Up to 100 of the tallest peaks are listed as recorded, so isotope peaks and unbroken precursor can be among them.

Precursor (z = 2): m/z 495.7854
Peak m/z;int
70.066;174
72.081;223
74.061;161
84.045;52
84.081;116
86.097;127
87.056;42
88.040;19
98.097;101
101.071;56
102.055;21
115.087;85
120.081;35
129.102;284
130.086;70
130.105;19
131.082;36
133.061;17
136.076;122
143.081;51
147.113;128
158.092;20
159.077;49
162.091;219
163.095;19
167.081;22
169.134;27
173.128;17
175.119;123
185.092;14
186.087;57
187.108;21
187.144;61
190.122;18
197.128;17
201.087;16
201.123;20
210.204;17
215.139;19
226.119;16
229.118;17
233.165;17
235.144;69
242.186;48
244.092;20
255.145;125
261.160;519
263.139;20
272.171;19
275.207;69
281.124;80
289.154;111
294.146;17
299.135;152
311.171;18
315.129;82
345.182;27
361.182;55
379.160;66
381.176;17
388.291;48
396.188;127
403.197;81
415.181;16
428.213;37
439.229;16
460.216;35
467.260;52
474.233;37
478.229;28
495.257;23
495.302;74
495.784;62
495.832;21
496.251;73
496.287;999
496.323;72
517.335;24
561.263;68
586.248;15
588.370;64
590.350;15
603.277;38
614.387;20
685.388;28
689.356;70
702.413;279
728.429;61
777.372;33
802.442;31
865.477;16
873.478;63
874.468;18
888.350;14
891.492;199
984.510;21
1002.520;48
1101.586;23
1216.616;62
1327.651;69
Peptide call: unknown

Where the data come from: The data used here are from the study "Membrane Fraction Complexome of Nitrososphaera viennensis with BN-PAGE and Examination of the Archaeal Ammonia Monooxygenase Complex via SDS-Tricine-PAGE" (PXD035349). The biological material was derived from Nitrososphaera viennensis EN76. Sample conditions: strain: EN76; material: membrane fraction; medium: freshwater medium with ammonium chloride and pyruvate; setting: continuous bioreactor culture; extract: n-dodecyl-beta-D-maltoside solubilised membrane proteins, gel bands. Digestion enzyme: trypsin. The instrument in this experiment was Q Exactive HF. Fragment m/z values are singly charged equivalents where a charge could be assigned, and as recorded otherwise.